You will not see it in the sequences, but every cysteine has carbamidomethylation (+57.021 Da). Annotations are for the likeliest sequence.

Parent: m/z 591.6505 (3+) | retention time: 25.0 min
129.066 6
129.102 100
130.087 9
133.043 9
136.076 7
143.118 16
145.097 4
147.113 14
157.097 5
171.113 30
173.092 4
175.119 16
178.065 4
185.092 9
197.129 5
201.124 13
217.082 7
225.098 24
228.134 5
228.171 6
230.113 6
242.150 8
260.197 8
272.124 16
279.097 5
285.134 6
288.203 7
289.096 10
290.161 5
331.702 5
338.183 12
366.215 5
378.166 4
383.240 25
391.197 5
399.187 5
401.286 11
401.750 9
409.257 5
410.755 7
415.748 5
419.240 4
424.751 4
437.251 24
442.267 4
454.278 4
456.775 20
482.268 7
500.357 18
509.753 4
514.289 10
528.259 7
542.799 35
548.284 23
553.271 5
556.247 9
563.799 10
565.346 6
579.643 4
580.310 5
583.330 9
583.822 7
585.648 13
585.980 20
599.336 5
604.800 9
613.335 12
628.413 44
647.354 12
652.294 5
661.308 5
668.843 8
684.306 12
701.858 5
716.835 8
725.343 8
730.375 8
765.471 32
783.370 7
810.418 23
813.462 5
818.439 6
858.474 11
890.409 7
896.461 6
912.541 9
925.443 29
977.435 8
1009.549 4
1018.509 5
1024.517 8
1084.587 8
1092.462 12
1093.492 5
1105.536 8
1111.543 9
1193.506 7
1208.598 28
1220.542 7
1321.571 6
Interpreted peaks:
147.113: y1 +K
260.197: y2 +L
548.284: y4 +CQ
647.354: y5 +V
810.418: y6 +Y
925.443: y7 +D
1024.517: y8 +V
1111.543: y9 +S
1208.598: y10 +P
604.800: y10^2
668.843: y11^2 +K
818.439: y14^2 +SLV
225.098: b2 +HS
338.183: b3 +L
437.251: b4 +V
565.346: b5 +K
331.702: b6^2 +P
424.751: b8^2 +SV
482.268: b9^2 +D
563.799: b10^2 +Y
613.335: b11^2 +V
129.102: y1-18
130.087: y1-17
419.240: b4-18
366.215: b7-18^2
415.748: b8-18^2
409.257: a4
585.648: precursor-18^3
585.980: precursor-17^3
378.166: internal-VDY
399.187: internal-PSVD
133.043: imm C(cam)
136.076: imm Y
Candidate peptides:
1. HSLVKPSVDYVCQLK | near certain
PTMs: only the fixed ones | Molecular formula: C79H129N21O23S | Precursor error: +0.3 ppm | Share of listed intensity explained: 42% | Backbone bonds with an ion: 13 of 14 | Source protein: Glutathione S-transferase LANCL1 (LANCL1, O43813) | Position in protein: 241-255 | Protein's organism: Homo sapiens | Measured neutral mass: 1771.930 Da

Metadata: Sampled organism(s): Homo sapiens. Conditions of this sample: run type: fraction series; strain: Hep3B; material: cells; health: hepatocellular carcinoma; method: Q Exactive, data-dependent LC-MS/MS; fraction: fraction 9. The peptide ions were fragmented by HCD.